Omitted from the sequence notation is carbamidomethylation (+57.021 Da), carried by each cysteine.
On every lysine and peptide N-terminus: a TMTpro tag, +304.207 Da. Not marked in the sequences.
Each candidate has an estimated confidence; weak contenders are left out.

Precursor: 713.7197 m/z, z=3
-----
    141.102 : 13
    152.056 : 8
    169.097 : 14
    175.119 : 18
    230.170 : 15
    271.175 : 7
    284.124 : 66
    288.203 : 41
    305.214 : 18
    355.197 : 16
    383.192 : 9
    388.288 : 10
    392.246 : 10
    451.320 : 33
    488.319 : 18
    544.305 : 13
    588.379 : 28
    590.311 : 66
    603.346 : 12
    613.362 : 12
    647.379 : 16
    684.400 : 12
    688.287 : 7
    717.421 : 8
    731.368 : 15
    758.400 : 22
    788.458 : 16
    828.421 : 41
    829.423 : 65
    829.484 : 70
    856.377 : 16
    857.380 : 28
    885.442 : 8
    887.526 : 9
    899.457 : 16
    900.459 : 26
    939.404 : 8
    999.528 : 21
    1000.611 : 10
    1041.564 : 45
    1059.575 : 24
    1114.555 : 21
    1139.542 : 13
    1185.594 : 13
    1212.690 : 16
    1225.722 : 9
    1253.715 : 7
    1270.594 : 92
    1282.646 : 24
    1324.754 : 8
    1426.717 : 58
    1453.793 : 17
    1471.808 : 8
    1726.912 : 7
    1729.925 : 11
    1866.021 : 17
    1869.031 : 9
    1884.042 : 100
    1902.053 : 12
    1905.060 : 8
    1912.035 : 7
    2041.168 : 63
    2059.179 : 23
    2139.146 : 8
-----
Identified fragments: whole tag 305.214, y_1 451.320, y_2 588.379, b_3 647.379, y_3 717.421, y_4 788.458, b_5-H3PO4 829.484, y_5 887.526, y_6 1000.611, b_7-H3PO4 1041.564, b_7 1139.542, y_8 1212.690, b_9-H3PO4 1253.715, b_10-H3PO4 1324.754, b_11-H3PO4 1453.793, precursor 2139.146
ID: EGRLS[+79.9663]PDIVAEHK
Est. probability: 0.99
PTMs: phosphorylation on S5 | Monoisotopic mass: 2138.1382 Da | Mass error: -0.4 ppm | Explained intensity: 22% | Bond coverage: 8 of 12 | From protein: NAD(P)H dehydrogenase [quinone] 1 (Nqo1, Q64669) | Protein's organism: Mus musculus | Precursor neutral mass: 2138.137 Da

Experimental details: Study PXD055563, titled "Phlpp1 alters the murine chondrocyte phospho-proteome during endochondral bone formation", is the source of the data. Sample source (organism): Mus musculus. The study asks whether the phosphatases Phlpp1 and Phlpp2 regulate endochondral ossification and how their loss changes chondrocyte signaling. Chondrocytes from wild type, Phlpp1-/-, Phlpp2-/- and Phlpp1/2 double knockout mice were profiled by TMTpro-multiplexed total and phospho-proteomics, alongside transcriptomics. Recorded for this sample: material: chondrocytes; extract: phosphopeptide enriched (Fe-NTA); fraction: 03. Proteins were digested with trypsin. Source instrument: Orbitrap Fusion Lumos.